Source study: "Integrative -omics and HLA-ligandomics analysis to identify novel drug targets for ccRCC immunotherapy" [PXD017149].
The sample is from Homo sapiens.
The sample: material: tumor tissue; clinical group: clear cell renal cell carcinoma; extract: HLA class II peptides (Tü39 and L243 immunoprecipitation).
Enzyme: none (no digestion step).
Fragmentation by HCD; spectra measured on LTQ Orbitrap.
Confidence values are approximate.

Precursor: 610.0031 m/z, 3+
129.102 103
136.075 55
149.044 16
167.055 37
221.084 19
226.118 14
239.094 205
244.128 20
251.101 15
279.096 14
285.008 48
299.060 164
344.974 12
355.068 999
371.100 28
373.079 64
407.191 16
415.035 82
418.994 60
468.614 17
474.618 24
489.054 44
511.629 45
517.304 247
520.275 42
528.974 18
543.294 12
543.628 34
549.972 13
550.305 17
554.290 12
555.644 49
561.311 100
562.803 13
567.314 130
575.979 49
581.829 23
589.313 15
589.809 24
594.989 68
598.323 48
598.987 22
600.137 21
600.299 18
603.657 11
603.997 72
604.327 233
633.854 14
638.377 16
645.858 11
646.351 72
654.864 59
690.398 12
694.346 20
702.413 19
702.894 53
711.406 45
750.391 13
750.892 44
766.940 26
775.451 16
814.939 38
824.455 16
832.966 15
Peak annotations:
y9++ 562.803
y10++ +A 598.323
y11++ +L 654.864
y12++ +I 711.406
y13++ +K 775.451
y13+++ 517.304
y14++ +D 832.966
y14+++ 555.644
b2 +YD 279.096
b3 +K 407.191
b4 +I 520.275
y9-NH3++ 554.290
y10-H2O++ 589.313
y10-NH3++ 589.809
y11-H2O++ 645.858
y11-NH3++ 646.351
y12-NH3++ 702.894
y13-NH3++ 766.940
y14-NH3++ 824.455
a2 251.101
precursor-H2O+++ 603.997
precursor-NH3+++ 604.327
imm Y 136.075
Leading candidate: YDKILAHSRIRGRDQ [0.90]
Chemical formula: C78H130N28O23 | Calculated mass: 1826.9864 Da